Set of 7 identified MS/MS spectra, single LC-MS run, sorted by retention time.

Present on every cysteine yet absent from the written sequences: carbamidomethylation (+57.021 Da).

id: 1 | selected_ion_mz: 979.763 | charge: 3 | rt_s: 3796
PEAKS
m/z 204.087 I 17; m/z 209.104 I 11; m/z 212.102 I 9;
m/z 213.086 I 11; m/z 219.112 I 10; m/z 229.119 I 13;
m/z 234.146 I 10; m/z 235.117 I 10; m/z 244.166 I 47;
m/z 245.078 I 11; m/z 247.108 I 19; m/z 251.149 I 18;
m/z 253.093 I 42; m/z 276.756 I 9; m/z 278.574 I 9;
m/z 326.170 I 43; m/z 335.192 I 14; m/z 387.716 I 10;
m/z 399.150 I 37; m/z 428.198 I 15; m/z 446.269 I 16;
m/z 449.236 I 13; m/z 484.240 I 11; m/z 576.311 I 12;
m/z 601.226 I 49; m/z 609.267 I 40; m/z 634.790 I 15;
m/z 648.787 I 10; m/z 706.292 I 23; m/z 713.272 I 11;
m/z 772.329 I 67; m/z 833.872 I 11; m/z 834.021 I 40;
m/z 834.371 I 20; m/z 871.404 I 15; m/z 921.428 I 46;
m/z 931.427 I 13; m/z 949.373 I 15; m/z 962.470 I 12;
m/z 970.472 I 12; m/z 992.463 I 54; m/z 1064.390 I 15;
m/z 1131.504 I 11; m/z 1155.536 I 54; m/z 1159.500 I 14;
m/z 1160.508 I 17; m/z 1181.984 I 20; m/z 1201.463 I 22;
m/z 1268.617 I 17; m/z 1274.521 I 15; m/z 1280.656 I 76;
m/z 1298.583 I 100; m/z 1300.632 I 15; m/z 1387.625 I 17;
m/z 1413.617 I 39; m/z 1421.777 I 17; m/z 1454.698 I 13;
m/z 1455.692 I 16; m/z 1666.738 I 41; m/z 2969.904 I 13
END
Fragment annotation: 234.146 = y2, 335.192 = y3, 449.236 = y4, 609.267 = y5, 772.329 = y6, 871.404 = y7, 970.472 = y8, 1298.583 = y11, 1413.617 = y12, 229.119 = b2, 326.170 = b3, 576.311 = b5, 1274.521 = b11, 1387.625 = b12, 428.198 = int. PACV
Proposed peptide: DLPIHACSYCGIHDPACVVYCNTSK
Match confidence: confident
PTMs: only the fixed ones
Intensity explained: 30%
Backbone bonds with an ion: 14 of 24
Precursor neutral mass: 2936.267 Da

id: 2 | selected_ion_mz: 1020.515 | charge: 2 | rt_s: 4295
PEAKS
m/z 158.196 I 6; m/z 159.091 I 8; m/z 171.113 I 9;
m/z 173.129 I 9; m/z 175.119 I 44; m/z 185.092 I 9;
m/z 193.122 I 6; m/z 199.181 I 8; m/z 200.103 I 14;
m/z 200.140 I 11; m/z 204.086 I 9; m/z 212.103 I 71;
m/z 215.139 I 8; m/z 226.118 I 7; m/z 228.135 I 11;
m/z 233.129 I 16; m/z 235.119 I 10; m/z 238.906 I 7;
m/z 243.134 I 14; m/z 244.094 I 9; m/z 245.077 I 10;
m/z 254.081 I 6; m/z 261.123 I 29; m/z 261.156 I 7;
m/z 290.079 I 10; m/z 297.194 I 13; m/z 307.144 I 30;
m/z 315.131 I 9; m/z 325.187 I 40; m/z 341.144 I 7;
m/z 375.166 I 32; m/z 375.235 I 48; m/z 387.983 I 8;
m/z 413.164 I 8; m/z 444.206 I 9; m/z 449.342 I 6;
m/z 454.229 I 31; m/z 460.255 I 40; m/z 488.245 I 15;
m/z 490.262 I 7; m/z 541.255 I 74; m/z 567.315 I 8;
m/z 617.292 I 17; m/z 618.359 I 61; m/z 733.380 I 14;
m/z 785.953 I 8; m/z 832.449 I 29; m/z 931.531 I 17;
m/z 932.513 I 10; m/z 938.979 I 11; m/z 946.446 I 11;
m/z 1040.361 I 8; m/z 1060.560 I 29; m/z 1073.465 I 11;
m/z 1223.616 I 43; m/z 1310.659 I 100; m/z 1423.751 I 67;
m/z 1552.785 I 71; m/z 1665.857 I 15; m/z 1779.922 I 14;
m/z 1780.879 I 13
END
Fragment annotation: 175.119 = y1, 375.235 = y3, 490.262 = y4, 618.359 = y5, 733.380 = y6, 832.449 = y7, 931.531 = y8, 1060.560 = y9, 1223.616 = y10, 1310.659 = y11, 1423.751 = y12, 1552.785 = y13, 1665.857 = y14, 1779.922 = y15, 938.979 = y16++, 261.123 = b2, 375.166 = b3, 488.245 = b4, 617.292 = b5, 233.129 = a2, 460.255 = a4, 200.140 = int. NI-CO, 212.103 = int. PN, 215.139 = int. IE-CO, 228.135 = int. NI, 243.134 = int. IE, 325.187 = int. PNI, 454.229 = int. PNIE, 567.315 = int. PNIEL
Proposed peptide: YPNIELSYEVVDKDSIR
Match confidence: confident
PTMs: none
Intensity explained: 71%
Backbone bonds with an ion: 15 of 16
Precursor neutral mass: 2039.015 Da

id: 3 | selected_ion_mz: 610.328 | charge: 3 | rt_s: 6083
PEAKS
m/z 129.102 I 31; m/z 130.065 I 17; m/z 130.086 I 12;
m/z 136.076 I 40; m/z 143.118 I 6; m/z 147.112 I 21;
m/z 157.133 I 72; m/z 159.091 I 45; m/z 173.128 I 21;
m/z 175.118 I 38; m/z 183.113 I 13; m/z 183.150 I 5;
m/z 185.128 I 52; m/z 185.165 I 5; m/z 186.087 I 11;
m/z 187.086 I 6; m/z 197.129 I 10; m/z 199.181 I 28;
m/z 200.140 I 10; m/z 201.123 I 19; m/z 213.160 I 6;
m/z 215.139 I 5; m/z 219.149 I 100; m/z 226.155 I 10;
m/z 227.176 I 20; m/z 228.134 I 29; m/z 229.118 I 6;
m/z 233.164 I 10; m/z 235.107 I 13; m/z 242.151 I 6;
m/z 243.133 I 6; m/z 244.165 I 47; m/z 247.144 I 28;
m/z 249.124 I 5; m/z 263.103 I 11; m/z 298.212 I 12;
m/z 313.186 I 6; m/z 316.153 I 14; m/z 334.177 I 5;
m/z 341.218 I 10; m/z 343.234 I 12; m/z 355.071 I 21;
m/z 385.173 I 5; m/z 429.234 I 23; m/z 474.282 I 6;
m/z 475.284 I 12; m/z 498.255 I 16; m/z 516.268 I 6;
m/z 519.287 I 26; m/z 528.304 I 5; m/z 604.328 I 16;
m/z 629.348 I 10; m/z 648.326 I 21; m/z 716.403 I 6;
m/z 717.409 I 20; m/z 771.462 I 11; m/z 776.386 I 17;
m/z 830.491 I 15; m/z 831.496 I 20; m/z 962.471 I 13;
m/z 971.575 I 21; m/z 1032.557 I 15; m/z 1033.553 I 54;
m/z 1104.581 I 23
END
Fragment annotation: 175.118 = y1, 519.287 = y5, 648.326 = y6, 776.386 = y7, 962.471 = y8, 185.128 = b2, 298.212 = b3, 316.153 = y6-NH3++, 157.133 = a2, 604.328 = precursor-H2O+++, 313.186 = int. LAQ, 159.091 = imm(W)
Proposed peptide: ALLLAQWAWQEGSVTR
Match confidence: probable
PTMs: none
Intensity explained: 27%
Backbone bonds with an ion: 7 of 15
Precursor neutral mass: 1827.962 Da

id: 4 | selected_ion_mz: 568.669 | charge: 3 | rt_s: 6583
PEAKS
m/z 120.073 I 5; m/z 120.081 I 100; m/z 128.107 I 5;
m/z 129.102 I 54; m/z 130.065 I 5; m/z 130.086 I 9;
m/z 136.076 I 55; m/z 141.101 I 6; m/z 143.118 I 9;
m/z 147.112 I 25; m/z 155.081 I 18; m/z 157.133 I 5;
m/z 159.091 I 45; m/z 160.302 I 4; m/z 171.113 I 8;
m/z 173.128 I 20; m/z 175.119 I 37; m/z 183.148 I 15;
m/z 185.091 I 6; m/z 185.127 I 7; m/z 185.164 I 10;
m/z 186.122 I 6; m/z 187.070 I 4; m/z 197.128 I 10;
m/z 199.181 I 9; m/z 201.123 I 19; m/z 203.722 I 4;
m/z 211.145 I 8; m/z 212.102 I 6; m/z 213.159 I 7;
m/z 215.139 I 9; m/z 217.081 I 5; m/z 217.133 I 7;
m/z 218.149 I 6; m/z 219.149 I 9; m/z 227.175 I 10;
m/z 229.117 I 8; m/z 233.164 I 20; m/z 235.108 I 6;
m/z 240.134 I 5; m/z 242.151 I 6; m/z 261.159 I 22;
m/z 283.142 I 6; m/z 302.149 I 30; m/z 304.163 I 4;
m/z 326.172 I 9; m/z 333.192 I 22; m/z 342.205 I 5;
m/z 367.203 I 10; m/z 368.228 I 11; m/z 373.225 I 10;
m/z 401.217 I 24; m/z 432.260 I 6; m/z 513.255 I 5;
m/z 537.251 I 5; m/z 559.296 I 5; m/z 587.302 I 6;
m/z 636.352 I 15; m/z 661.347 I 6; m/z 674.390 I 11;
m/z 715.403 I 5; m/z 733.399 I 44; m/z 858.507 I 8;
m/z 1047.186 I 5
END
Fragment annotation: 147.112 = y1, 333.192 = y2, 432.260 = y3, 636.352 = y5, 733.399 = y6, 367.203 = y6++, 186.122 = b2, 674.390 = b6, 858.507 = b8, 129.102 = y1-H2O, 130.086 = y1-NH3, 302.149 = int. PGF, 304.163 = int. GFV, 401.217 = int. PGFV, 120.081 = imm(F), 159.091 = imm(W)
Proposed peptide: GKEFLVLALPGFVWK
Match confidence: confident
PTMs: none
Intensity explained: 47%
Backbone bonds with an ion: 8 of 14
Precursor neutral mass: 1702.985 Da

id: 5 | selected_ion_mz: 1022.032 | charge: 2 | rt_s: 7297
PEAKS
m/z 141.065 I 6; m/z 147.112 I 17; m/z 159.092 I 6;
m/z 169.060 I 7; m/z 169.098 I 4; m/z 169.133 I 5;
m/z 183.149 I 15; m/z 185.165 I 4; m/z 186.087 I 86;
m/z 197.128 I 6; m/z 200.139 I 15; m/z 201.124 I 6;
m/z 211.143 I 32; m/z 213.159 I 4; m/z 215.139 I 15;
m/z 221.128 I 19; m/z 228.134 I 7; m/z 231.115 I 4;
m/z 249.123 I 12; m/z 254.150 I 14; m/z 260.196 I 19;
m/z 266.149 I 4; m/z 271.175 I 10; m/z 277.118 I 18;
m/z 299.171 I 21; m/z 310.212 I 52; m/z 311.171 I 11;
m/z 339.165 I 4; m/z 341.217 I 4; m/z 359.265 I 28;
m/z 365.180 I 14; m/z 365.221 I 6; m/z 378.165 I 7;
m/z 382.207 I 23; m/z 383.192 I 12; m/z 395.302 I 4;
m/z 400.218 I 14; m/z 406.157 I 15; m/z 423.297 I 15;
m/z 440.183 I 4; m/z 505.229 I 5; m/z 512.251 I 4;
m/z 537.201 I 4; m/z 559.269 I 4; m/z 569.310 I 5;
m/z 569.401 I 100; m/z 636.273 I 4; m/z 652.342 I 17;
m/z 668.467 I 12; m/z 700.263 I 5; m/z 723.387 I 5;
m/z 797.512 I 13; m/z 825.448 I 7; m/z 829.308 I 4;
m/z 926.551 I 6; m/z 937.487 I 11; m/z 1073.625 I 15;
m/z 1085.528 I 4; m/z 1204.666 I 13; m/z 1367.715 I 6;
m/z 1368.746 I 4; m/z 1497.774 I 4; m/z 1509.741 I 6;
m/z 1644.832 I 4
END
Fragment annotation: 147.112 = y1, 260.196 = y2, 359.265 = y3, 569.401 = y5, 668.467 = y6, 797.512 = y7, 926.551 = y8, 1073.625 = y9, 1204.666 = y10, 1367.715 = y11, 186.087 = b2, 299.171 = b3, 400.218 = b4, 169.060 = b2-NH3, 382.207 = b4-H2O, 383.192 = b4-NH3, 271.175 = a3, 169.133 = int. VP-CO, 183.149 = int. PI-CO, 185.165 = int. IV-CO, 197.128 = int. VP, 200.139 = int. NI-CO, 211.143 = int. PI, 213.159 = int. IV, 215.139 = int. IT, 221.128 = int. TF-CO, 228.134 = int. NI, 231.115 = int. TF-H2O, 249.123 = int. TF, 277.118 = int. FE, 310.212 = int. VPI, 378.165 = int. TFE, 406.157 = int. FEE, 423.297 = int. PIVI, 440.183 = int. FEY, 505.229 = int. FEEV, 537.201 = int. MFEE
Proposed peptide: ANITFEYMFEEVPIVIK
Match confidence: confident
PTMs: none
Intensity explained: 79%
Backbone bonds with an ion: 13 of 16
Precursor neutral mass: 2042.049 Da

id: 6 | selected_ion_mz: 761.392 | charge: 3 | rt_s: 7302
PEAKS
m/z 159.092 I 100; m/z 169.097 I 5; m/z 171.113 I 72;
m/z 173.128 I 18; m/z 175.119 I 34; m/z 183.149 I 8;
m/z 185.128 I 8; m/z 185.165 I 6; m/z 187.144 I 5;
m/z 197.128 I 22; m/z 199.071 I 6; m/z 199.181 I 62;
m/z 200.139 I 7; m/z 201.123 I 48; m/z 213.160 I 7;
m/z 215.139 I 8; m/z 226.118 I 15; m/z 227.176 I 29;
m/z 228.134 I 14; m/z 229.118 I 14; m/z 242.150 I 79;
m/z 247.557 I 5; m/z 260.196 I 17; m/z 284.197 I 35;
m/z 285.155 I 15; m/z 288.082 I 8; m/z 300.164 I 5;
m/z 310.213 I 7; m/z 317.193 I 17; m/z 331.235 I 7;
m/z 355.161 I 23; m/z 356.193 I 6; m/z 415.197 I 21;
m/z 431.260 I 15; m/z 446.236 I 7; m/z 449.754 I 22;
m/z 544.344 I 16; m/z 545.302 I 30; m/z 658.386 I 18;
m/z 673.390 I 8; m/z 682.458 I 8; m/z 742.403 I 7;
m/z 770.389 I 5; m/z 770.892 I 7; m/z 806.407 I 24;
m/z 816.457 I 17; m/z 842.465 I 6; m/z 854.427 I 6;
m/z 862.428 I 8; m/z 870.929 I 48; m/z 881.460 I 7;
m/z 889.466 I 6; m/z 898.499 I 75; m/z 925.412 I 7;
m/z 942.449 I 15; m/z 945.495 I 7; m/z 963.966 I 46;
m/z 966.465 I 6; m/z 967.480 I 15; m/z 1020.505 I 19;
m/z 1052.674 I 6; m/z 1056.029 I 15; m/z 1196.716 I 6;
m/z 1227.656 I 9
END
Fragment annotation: 260.196 = y2, 431.260 = y4, 544.344 = y5, 673.390 = y6, 898.499 = y8, 449.754 = y8++, 1227.656 = y11, 229.118 = b2, 415.197 = b3, 925.412 = b8-NH3, 201.123 = a2, 285.155 = int. IGN, 355.161 = int. PQE, 356.193 = int. NQL, 159.092 = imm(W)
Proposed peptide: DLWLDGNQLSELPQEIGNLK
Match confidence: probable
PTMs: none
Intensity explained: 32%
Backbone bonds with an ion: 8 of 19
Precursor neutral mass: 2281.154 Da
Probable co-eluting peptide: GLALWEAYREFESAIVEAAR, charge 3, m/z 761.06; its peaks: 171.113 = b2, 175.119 = y1, 242.150 = b3, 317.193 = y3, 446.236 = y4, 545.302 = y5, 658.386 = y6, 816.457 = y8, 945.495 = y9

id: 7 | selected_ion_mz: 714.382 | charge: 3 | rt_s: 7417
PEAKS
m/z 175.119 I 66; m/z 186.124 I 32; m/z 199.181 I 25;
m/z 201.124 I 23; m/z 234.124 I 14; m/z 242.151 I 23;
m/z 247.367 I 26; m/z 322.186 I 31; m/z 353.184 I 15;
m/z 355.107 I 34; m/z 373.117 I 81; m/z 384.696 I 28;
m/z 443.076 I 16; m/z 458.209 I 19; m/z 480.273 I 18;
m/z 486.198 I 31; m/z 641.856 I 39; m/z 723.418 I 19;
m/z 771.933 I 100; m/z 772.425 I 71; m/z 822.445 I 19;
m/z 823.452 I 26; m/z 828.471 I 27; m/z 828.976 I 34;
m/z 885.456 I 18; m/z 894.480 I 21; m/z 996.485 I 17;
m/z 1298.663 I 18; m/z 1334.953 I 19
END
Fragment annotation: 175.119 = y1, 885.456 = y7, 641.856 = y10++, 771.933 = y12++, 828.471 = y13++, 373.117 = b3, 486.198 = b4, 355.107 = b3-H2O, 458.209 = a4, 242.151 = int. LQ, 828.976 = y13++ isotope
Proposed peptide: [Gln->pyro-Glu]-QCTLLLFLQRPWEVAQR
Match confidence: probable
PTMs: cyclisation to pyroglutamate on the N-terminus
Intensity explained: 52%
Backbone bonds with an ion: 6 of 16
Precursor neutral mass: 2140.124 Da

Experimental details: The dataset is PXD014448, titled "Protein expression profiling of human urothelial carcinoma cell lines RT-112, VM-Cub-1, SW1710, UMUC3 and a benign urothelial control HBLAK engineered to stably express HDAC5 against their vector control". Source organism: Homo sapiens. Experimental condition: strain: RT-112; material: cultured cells; genotype: HDAC5 overexpression (lentiviral); health: urothelial carcinoma; medium: DMEM GlutaMAX with 10% fetal calf serum. The digesting enzyme was trypsin. MS instrument: Q Exactive | fragmentation: HCD.